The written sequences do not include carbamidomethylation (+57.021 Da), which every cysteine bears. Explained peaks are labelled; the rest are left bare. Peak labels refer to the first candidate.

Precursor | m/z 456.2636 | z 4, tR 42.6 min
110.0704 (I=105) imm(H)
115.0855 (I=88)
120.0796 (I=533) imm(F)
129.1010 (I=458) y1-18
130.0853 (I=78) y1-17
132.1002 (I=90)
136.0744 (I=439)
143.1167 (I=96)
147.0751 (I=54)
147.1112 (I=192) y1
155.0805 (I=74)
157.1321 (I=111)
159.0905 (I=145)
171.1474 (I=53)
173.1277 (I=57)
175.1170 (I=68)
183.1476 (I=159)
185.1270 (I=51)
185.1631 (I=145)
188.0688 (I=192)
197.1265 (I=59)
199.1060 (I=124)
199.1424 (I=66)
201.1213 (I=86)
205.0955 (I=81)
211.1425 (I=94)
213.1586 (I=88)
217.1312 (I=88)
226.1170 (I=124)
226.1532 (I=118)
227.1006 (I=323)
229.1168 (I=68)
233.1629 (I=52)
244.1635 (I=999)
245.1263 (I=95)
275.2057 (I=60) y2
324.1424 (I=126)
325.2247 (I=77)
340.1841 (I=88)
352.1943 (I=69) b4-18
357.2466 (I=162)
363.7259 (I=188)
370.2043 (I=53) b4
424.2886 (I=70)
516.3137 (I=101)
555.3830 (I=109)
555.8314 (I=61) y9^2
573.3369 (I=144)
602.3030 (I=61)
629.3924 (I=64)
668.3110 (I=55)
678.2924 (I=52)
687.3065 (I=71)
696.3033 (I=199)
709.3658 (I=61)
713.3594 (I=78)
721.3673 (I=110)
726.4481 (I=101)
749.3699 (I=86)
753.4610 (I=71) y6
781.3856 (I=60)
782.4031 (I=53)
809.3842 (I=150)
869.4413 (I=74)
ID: QAAVLDNPFILLHDKK
ID confidence: fairly high
Other contenders: -
Modified residues: none
Elemental formula: C84H136N22O23
Share of listed intensity explained: 20%

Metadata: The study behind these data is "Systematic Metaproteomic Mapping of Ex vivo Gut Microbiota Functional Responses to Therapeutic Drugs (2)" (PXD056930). Sample conditions: organism: human gut metagenome; material: feces (ex vivo cultured gut microbiota). Proteins were subjected to digestion with trypsin. Instrument: Orbitrap Exploris 480 (fragmentation by HCD).